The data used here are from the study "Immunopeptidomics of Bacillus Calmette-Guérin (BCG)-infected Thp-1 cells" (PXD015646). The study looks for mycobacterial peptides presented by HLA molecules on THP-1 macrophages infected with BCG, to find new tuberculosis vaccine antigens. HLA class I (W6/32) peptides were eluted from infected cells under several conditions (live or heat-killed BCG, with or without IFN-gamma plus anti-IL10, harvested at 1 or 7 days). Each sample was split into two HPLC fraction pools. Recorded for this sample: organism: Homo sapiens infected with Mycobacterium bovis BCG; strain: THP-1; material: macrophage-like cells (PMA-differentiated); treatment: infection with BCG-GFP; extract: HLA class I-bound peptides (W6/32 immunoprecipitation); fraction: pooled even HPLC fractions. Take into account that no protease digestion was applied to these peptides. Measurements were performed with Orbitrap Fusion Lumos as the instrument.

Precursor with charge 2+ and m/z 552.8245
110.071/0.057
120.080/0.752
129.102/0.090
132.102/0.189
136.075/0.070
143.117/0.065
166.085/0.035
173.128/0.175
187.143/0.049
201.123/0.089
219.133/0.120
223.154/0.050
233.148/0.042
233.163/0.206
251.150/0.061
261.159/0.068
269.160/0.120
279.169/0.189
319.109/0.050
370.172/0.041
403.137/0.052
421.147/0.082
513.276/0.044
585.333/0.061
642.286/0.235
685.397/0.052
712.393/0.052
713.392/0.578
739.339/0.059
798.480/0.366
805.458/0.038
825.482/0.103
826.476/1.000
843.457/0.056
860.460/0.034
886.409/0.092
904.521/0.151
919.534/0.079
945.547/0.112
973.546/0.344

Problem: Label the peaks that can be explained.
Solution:
132.102	y1
279.169	y2
904.521	y7
201.123	b2
585.333	b5
713.392	b6
826.476	b7
973.546	b8
261.159	y2-H2O
173.128	a2
685.397	a6
798.480	a7
945.547	a8
513.276	internal-DRIQ
120.080	imm. F

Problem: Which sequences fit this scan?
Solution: SLDRIQLFL
Confidence in the match: 0.98
Other candidates: none close

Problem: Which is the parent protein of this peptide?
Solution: ATP-binding cassette sub-family C member 10 (ABCC10, Q5T3U5, Homo sapiens), residues 567 to 575.

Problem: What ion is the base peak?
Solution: You are looking at b7 at m/z 826.476, which corresponds to the first 7 residues (SLDRIQL), charge 1+.

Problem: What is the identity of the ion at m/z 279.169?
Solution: The peak at m/z 279.169 belongs to y2, i.e. the last 2 residues (FL), charge 1+.

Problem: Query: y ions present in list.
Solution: y1, y2 and y7.